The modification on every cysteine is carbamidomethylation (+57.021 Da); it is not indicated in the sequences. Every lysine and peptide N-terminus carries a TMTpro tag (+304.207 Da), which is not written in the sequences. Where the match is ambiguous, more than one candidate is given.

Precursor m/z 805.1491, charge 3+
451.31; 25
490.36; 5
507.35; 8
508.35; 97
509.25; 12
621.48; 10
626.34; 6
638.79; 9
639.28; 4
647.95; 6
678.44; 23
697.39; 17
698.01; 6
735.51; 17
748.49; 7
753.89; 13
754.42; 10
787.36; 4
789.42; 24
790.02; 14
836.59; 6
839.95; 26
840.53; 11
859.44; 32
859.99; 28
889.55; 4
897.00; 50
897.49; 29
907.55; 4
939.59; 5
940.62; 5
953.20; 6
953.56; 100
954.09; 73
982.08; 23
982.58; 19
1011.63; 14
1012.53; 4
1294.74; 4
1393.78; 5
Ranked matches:
* FFVLEAPSVVLATGGIGK (0.99)
Formula: C102[13C]14H187N21[15N]4O29; Monoisotopic mass: 2412.4278 Da; Explained intensity: 66%; Cleavages seen: 10 of 17; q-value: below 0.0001; Protein: Succinate dehydrogenase flavoprotein subunit (KY5_5206c, A0A291QFH3); Position in protein: 202-219; Protein's organism: Streptomyces formicae; Neutral mass: 2412.425 Da; Stretches of unproven order: F1-A6, P7-V9
Peak assignments: {"y1": 451.31, "y2-H2O": 490.36, "y2": 508.35, "y2 isotope": 509.25, "y3": 621.48, "b9-H2O++": 638.79, "b9++": 647.95, "y4": 678.44, "b10++": 697.39, "y5": 735.51, "b11++": 753.89, "b12++": 789.42, "y6": 836.59, "b13++": 839.95, "b14-H2O++": 859.44, "y7-H2O": 889.55, "b15++": 897.00, "y7": 907.55, "b16++": 953.56, "b6": 1011.63, "b6 isotope": 1012.53, "b9": 1294.74, "b10": 1393.78}

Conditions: This sample is of Streptomyces formicae origin. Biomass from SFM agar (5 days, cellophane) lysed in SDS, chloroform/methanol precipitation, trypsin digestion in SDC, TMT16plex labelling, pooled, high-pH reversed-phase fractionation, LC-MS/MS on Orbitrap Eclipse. Recorded for this sample: material: whole-cell biomass; medium: SFM agar; time: 5 days growth. The protein sample was treated with trypsin for digestion. These are CID spectra acquired on Orbitrap Eclipse. Expect fragment mass errors of up to 0.5 m/z.